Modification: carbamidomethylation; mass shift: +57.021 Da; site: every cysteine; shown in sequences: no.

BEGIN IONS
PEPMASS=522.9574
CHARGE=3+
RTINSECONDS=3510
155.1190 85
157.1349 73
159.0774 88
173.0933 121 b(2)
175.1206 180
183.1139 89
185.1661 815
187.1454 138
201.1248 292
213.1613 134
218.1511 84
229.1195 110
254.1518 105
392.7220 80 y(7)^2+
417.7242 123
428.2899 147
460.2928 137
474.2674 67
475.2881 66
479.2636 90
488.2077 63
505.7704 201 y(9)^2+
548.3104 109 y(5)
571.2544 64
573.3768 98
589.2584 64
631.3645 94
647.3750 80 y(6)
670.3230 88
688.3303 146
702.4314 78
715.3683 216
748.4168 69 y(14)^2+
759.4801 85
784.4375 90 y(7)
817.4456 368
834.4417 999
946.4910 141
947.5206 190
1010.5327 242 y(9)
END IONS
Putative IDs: {"ATISALPEHVATQTK": "90%"}
PTMs: none
Elemental formula: C68H115N19O23
Calculated mass: 1565.8413 Da
Error: +5.8 ppm
Intensity explained: 15%
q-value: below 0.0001
Species: Bombyx mori
Likely interfering peptide: VEDEIATLR (2+, m/z 523.28): 175.1206 y(1) | 229.1195 b(2) | 460.2928 y(4) | 573.3768 y(5) | 817.4456 y(7) | 946.4910 y(8)

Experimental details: The sample comes from Bombyx mori. Sample conditions: material: whole animal; time: egg, freshly laid (white); stage: egg. Proteins were subjected to digestion with trypsin. Peptides were fragmented with HCD and the spectra were recorded on Orbitrap Exploris 480.